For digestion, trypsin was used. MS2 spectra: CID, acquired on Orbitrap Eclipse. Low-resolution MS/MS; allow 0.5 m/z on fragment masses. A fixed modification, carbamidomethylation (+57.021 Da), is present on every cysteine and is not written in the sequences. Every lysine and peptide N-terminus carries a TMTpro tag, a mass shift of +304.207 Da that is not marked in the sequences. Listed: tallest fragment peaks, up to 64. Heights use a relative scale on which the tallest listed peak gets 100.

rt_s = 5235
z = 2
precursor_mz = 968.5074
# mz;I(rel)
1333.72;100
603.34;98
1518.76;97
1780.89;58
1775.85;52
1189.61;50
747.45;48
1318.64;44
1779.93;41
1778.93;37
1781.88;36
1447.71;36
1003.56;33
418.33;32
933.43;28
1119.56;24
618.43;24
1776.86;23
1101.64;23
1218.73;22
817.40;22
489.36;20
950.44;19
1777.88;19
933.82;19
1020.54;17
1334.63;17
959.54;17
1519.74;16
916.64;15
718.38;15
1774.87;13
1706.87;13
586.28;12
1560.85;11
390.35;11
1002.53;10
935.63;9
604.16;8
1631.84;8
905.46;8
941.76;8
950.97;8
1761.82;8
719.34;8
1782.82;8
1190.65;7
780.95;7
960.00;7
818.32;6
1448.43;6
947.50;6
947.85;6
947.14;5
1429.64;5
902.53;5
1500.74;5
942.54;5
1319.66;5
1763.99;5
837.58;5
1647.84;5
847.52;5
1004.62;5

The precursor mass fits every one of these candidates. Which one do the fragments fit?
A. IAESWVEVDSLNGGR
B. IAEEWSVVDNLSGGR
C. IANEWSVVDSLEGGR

The answer is B.

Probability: 0.99
Explained peaks: [(390.35, "a1"), (418.33, "b1"), (489.36, "b2 or y5"), (586.28, "y6-NH3 or y11-H2O^2+"), (603.34, "y6"), (604.16, "y6 isotope"), (618.43, "b3"), (718.38, "y7"), (719.34, "y7 isotope"), (747.45, "b4"), (817.40, "y8"), (818.32, "y8 isotope"), (905.46, "a5"), (916.64, "y9"), (933.43, "b5"), (959.54, "parent-H2O^2+"), (1002.53, "b6-H2O"), (1003.56, "y10"), (1004.62, "y10 isotope"), (1020.54, "b6"), (1101.64, "b7-H2O"), (1119.56, "b7"), (1189.61, "y11"), (1218.73, "b8"), (1318.64, "y12"), (1319.66, "y12 isotope"), (1333.72, "b9"), (1334.63, "b9 isotope"), (1447.71, "y13"), (1500.74, "y14-H2O"), (1518.76, "y14"), (1519.74, "y14 isotope"), (1560.85, "b11"), (1647.84, "b12"), (1761.82, "b14")]